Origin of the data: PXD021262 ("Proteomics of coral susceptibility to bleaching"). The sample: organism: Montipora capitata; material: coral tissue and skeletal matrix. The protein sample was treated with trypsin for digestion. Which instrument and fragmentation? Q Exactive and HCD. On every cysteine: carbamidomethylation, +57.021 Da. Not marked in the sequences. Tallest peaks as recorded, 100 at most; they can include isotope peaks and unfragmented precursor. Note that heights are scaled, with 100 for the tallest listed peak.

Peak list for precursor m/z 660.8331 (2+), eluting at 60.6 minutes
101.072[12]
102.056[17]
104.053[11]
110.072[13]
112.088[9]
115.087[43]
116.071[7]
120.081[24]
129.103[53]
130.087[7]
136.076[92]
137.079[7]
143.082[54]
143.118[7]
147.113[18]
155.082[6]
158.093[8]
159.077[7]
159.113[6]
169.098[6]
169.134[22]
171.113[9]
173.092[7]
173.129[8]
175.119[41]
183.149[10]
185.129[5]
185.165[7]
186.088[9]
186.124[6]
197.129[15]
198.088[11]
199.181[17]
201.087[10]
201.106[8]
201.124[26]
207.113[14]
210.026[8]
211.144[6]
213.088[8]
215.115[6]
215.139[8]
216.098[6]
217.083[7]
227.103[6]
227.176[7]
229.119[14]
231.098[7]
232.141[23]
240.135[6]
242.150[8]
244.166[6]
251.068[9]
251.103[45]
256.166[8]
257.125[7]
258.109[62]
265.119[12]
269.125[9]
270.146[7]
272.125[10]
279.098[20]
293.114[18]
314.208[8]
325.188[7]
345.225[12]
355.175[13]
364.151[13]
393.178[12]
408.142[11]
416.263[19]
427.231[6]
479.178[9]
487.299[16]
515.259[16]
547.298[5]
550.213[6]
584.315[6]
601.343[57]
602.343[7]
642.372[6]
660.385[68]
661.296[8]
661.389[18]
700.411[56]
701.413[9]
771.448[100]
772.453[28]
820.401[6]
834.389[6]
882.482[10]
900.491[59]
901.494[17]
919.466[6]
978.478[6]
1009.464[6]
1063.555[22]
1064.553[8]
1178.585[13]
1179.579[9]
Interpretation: AADYEAVNAALGR
Confidence: 50%
Also possible: AADYEAVNAAIGR, probability 50%
These differ only by I and L, which have the same mass.
Measured neutral mass: 1319.652 Da
Marked peaks (top candidate):
175.119	y1
232.141	y2
345.225	y3
416.263	y4
487.299	y5
601.343	y6
700.411	y7
771.448	y8
900.491	y9
1063.555	y10
1178.585	y11
143.082	b2
258.109	b3
550.213	b5
158.093	y1-NH3
215.115	y2-NH3
584.315	y6-NH3
882.482	y9-H2O
115.087	a2
143.118	int(AV-CO)
171.113	int(AV)
173.092	int(EA-CO)
185.129	int(AL)
186.088	int(NA)
201.087	int(EA)
242.150	int(ALG)
251.103	int(DY-CO)
256.166	int(AAL)
257.125	int(NAA)
265.119	int(YE-CO)
279.098	int(DY)
293.114	int(YE)
364.151	int(YEA)
408.142	int(DYE)
479.178	int(ADYE)
102.056	E immonium
112.088	R-NH3 immonium
136.076	Y immonium
137.079	Y immonium M+1
602.343	y6 M+1
701.413	y7 M+1
772.453	y8 M+1
901.494	y9 M+1
1064.553	y10 M+1
1179.579	y11 M+1